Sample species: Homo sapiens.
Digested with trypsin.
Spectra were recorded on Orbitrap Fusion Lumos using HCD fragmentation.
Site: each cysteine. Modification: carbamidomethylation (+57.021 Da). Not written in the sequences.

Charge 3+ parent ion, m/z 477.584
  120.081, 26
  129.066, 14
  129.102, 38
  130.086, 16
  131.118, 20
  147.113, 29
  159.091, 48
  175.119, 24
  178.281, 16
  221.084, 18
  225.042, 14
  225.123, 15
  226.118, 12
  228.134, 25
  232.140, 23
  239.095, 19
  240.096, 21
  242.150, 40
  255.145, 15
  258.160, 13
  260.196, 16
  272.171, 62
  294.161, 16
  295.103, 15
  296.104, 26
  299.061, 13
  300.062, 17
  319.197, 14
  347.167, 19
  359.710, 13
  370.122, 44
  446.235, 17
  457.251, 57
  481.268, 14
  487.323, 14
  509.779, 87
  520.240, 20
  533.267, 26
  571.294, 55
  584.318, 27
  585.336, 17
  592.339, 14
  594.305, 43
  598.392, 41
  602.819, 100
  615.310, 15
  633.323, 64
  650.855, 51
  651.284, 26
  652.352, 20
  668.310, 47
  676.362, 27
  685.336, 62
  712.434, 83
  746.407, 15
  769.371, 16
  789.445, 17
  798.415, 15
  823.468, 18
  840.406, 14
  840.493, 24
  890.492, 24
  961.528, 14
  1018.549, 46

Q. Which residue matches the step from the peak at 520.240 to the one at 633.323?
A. The residue mass of leucine or isoleucine (L/I) is 113.084, which matches the gap of 113.083.

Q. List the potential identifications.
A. {"FKEDLLNNGQPR": "98%"}

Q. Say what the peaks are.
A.
- 120.081: immonium F
- 175.119: y1
- 255.145: y2-NH3
- 258.160: b2-H2O
- 272.171: y2
- 457.251: y4
- 520.240: b4
- 571.294: y5
- 615.310: b5-H2O
- 633.323: b5
- 668.310: y6-NH3
- 685.336: y6
- 746.407: b6
- 798.415: y7